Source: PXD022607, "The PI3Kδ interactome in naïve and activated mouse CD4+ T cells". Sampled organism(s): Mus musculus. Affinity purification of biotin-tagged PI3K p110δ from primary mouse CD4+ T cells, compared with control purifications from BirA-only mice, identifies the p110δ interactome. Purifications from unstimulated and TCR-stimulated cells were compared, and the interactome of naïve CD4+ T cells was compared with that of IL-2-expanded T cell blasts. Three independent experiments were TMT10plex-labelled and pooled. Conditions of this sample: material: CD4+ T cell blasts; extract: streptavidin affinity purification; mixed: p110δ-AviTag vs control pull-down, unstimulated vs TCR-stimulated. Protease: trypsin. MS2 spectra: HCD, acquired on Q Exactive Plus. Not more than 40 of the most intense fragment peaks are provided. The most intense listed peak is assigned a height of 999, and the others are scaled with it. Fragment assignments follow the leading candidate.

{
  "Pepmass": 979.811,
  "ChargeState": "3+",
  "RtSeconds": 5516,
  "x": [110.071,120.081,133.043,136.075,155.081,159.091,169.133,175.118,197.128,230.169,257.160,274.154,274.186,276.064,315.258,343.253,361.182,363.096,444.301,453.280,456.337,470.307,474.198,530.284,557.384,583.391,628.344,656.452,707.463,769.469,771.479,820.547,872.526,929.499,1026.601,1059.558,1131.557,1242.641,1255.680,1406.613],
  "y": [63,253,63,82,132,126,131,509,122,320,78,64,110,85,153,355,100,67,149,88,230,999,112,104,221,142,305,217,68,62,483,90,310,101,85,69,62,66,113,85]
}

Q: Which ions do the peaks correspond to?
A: 120.081 = F immonium, 133.043 = C(cam) immonium, 155.081 = int. PG, 159.091 = W immonium, 169.133 = int. PV-CO, 175.118 = y1, 197.128 = int. PV, 230.169 = cleaved tag, 257.160 = y2-NH3, 274.186 = y2, 276.064 = int. DC[+57.0215], 315.258 = a1, 343.253 = b1, 363.096 = int. DC[+57.0215]S, 444.301 = b2, 453.280 = y4-NH3, 470.307 = y4, 474.198 = int. PGFGD, 557.384 = b3, 583.391 = y5, 656.452 = b4, 769.469 = y6, 771.479 = b5, 872.526 = b6, 929.499 = y7, 1026.601 = b8, 1131.557 = y9, 1406.613 = y11

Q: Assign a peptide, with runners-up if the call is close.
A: [+229.1629]-LTLVDTPGFGDSVDC[+57.0215]SDC[+57.0215]WLPVVR 99%